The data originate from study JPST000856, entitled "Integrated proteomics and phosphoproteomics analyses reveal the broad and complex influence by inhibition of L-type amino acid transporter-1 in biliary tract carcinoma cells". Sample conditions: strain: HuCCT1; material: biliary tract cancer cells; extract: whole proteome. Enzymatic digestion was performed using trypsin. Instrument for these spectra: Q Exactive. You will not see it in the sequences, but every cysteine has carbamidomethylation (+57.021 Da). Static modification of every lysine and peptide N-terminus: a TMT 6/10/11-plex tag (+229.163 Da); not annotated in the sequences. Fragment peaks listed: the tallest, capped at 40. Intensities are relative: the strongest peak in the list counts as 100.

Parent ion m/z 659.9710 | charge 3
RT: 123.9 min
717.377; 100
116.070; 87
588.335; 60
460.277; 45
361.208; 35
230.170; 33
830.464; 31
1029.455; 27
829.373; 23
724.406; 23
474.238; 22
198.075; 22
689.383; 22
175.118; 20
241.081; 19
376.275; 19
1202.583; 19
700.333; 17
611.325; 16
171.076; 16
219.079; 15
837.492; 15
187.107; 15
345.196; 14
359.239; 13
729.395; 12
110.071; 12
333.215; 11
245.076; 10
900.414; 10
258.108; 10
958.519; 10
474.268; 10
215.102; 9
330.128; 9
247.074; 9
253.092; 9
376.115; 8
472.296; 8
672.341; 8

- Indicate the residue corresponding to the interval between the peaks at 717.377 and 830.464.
  The distance between the peaks is 113.087, which fits the residue mass of leucine or isoleucine (L/I), 113.084.

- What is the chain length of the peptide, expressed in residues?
  The peptide is 15 residues long.

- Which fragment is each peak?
  y1 (116.07) | y2 (187.11) | int DV (215.10) | int DM-CO (219.08) | tag ion (230.17) | int ED (245.08) | int DM (247.07) | int QQ[+0.9840] (258.11) | int DVD (330.13) | a1 (333.22) | b1 (361.21) | int DME (376.12) | b2 (460.28) | b3 (588.34) | a4 (689.38) | b4 (717.38) | b5 (830.46) | b6 (958.52) | b8 (1202.58)

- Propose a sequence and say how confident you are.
  1. MVQQ[+0.9840]LQEDVDMEDAP (prob. 98%)